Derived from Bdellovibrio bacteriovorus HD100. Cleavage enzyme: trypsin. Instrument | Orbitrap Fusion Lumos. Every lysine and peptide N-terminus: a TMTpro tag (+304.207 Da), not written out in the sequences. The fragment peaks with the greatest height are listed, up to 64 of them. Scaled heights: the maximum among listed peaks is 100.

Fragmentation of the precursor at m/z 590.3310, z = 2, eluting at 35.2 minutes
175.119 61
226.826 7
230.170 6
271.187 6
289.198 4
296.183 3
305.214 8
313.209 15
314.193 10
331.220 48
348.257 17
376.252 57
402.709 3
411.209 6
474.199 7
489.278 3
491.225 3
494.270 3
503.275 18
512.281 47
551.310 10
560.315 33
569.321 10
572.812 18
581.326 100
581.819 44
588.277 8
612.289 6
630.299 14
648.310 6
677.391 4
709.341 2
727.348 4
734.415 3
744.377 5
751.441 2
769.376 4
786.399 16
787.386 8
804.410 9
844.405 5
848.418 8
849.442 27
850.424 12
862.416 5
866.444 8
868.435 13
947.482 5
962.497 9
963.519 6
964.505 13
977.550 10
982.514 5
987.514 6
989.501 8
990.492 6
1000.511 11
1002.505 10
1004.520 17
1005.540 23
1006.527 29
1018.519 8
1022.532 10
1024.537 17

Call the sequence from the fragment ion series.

A precursor at m/z 590.3310 with charge 2+ means a neutral mass of 1178.647 Da.

y series, C-terminal end first, starting from the mass of water plus a proton (19.018):
y1 175.119: +156.101 = R
y2 331.220: +156.101 = R
y? 804.410: +473.190 = an unresolved gap
Gap between the last y ion and the whole peptide (MH+): 375.24 = A with the terminal +304.21

b series from the N-terminal end, starting value H+ (1.007):
b1 376.252: +375.245 = A with the terminal +304.21
b? 677.391: +301.139 = an unresolved gap
b? 734.415: +57.024 = G
b? 849.442: +115.027 = D
b? 1005.540: +156.098 = R
Delta (MH+ - H2O - last b): 156.10 = R

The steps fix A{301.139}GDRR, where a mass stands for residues that they leave open.

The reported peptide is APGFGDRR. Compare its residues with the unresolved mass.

301.139 Da is PGF, whose residues add up to 301.143.
Its calculated mass is 1178.648 Da, and the precursor gives 1178.647.

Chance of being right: 0.95
Interpreted peaks:
581.33 p-H2O^2+
175.12 y1
376.25 b1
331.22 y2
581.82 p-NH3^2+
849.44 b6
1005.54 b7
348.26 a1
786.40 y7-H2O
313.21 y2-H2O
630.30 int. PGFGDR
977.55 a7
314.19 y2-NH3
804.41 y7
305.21 tag ion
787.39 y7-NH3
474.20 int. PGFGD
677.39 b4
494.27 b7-H2O^2+
734.42 b5
402.71 y7^2+